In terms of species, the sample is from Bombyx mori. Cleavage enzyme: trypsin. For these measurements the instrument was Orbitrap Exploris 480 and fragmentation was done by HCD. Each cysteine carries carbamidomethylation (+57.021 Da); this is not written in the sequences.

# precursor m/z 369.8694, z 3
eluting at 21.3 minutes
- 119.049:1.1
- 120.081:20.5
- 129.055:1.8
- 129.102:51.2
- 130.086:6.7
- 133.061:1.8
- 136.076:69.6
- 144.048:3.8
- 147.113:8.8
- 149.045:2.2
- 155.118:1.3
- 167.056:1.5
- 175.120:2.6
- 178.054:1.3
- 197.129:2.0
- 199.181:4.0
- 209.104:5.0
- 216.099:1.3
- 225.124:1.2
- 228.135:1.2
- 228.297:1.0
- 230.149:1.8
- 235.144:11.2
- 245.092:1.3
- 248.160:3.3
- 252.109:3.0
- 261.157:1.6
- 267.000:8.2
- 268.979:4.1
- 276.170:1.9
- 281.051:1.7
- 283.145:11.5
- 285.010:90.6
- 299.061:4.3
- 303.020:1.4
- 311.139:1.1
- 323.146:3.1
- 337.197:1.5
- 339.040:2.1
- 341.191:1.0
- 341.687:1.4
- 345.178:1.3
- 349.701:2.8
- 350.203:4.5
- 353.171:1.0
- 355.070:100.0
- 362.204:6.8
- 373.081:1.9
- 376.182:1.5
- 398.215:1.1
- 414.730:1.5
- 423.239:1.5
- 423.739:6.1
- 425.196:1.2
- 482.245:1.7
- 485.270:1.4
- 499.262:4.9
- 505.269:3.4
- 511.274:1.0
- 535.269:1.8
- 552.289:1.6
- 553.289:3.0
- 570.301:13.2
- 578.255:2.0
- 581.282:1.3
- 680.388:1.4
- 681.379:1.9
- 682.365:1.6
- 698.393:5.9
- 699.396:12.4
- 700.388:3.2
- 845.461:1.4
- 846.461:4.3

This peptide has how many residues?
9 residues.

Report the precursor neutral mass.
1106.586 Da. Working: subtract the proton mass 1.00728 from the m/z, then multiply by 3.

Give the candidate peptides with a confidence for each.
VYFKAHNTK, probability 0.99

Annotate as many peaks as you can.
imm. F: 120.081
y1-H2O: 129.102
y1-NH3: 130.086
imm. Y: 136.076
y1: 147.113
y2-H2O: 230.149
a2: 235.144
y2: 248.160
internal AHN: 323.146
internal KAH: 337.197
y6-NH3(2+): 341.191
y3-NH3: 345.178
y6(2+): 349.701
y3: 362.204
y7(2+): 423.239
y4: 499.262
y5-H2O: 552.289
y5: 570.301
y6-H2O: 680.388
y6: 698.393
y7: 845.461

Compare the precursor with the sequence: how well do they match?
The error is -0.8 ppm relative to the theoretical m/z of 369.8697.

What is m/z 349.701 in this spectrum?
m/z 349.701: y6(2+), the last 6 residues (KAHNTK), charge 2+.

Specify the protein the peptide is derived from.
Low molecular mass lipoprotein PBMHP-12 (P09335), residues 163 to 171 (not unique: other genes encoding it, 1).